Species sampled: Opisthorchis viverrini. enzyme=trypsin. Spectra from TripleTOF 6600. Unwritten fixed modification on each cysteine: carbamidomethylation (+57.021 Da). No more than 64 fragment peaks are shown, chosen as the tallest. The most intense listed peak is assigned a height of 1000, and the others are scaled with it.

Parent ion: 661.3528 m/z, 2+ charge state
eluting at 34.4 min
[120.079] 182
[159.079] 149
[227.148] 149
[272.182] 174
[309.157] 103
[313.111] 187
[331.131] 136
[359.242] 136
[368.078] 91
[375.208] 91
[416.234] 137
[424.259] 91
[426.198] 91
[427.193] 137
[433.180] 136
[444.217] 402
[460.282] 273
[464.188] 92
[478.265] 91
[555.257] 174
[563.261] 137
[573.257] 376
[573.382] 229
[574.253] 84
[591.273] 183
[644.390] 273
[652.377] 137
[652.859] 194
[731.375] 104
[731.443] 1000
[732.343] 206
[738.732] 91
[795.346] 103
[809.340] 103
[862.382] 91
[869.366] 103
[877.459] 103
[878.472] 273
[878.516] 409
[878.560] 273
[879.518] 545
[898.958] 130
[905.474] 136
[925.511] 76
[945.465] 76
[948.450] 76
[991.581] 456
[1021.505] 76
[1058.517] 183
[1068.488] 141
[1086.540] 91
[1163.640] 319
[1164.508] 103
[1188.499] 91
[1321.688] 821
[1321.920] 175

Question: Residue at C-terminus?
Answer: Arginine, symbol R.

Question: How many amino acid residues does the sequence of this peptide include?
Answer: Number of residues: 13.

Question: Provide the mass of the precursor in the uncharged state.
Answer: Computed: 1320.691 Da. Method: (m/z − 1.00728) × 2.

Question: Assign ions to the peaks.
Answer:
m/z 120.079: immonium F
m/z 159.079: b2
m/z 313.111: b4-H2O
m/z 331.131: b4
m/z 359.242: y3
m/z 426.198: b5-H2O
m/z 444.217: b5
m/z 460.282: y4
m/z 573.257: b6-H2O
m/z 573.382: y5
m/z 591.273: b6
m/z 652.859: parent-NH3++
m/z 731.443: y7
m/z 878.516: y8
m/z 945.465: b10-H2O
m/z 991.581: y9
m/z 1163.640: y11

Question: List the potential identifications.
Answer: GTGDLFSALTLAR (0.90)

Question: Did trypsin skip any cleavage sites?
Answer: Count: 0.

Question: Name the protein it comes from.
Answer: Pyridoxal kinase (T265_10628, A0A074Z5X0), residues 164 to 176.